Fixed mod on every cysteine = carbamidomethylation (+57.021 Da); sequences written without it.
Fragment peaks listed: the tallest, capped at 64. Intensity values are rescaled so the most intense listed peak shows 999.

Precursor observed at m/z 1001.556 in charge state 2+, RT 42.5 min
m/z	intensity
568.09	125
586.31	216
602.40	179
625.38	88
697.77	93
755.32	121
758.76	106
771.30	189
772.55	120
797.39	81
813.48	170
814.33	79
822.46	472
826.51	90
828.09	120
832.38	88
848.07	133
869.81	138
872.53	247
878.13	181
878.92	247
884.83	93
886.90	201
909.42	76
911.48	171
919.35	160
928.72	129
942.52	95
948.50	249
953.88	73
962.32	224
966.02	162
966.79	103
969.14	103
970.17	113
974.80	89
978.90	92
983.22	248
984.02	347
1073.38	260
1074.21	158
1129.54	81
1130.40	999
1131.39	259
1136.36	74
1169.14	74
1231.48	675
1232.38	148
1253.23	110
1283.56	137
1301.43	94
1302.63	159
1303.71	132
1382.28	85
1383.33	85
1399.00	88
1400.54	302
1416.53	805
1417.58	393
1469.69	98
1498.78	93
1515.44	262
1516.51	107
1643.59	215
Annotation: 568.09 -> b5-H2O; 586.31 -> b5; 602.40 -> y6; 771.30 -> b7; 822.46 -> y16^2+ or b16^2+; 848.07 -> y8; 886.90 -> y17^2+; 1073.38 -> y10; 1074.21 -> y10 isotope; 1130.40 -> y11; 1131.39 -> y11 isotope; 1136.36 -> b11-H2O; 1231.48 -> y12; 1232.38 -> y12 isotope; 1283.56 -> b12-H2O; 1301.43 -> b12; 1302.63 -> y13; 1303.71 -> y13 isotope; 1400.54 -> b13; 1416.53 -> y14; 1417.58 -> y14 isotope; 1515.44 -> y15; 1516.51 -> y15 isotope; 1643.59 -> b16 or y16
Suggested sequence: TQEKVNATGPQFVSGVIVK (confidence 99%)
Modified residues: none
Formula: C89H148N24O28
Monoisotopic mass: 2001.0895 Da
Bonds covered: 10 of 18
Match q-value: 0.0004
From protein: La-related protein 7 (LARP7, Q4G0J3)
Protein positions: 440-458

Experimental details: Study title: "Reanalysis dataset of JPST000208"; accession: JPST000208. Organism: Homo sapiens. The sample: material: cultured cells; health: colorectal cancer; mixed cell lines: SW480 (non-metastatic) and SW620 (metastatic). The protein sample was treated with trypsin for digestion. Spectrometer: LTQ Orbitrap Velos. Fragment tolerance: 0.5 m/z.